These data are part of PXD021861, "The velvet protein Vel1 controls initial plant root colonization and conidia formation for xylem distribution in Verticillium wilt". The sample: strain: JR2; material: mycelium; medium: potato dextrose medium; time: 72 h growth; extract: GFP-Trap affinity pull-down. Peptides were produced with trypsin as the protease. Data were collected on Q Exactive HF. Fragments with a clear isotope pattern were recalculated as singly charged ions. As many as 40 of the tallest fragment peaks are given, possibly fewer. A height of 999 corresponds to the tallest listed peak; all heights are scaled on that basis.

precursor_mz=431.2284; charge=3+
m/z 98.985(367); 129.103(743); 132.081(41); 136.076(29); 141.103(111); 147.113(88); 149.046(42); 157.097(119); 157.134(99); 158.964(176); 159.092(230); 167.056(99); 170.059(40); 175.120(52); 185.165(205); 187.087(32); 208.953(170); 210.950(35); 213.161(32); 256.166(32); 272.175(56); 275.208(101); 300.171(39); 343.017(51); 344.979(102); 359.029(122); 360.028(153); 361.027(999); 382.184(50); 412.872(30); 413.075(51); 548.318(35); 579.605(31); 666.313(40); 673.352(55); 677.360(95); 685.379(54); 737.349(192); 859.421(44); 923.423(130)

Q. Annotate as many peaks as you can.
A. 129.103 a2 | 147.113 y1 | 157.097 b2 | 159.092 imm. W | 256.166 b3 | 275.208 y2 | 666.313 y5 | 673.352 y6-CH4SO | 737.349 y6 | 923.423 y7

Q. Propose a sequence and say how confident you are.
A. GVVLWAEM[+15.9949]DKK
Confidence: confident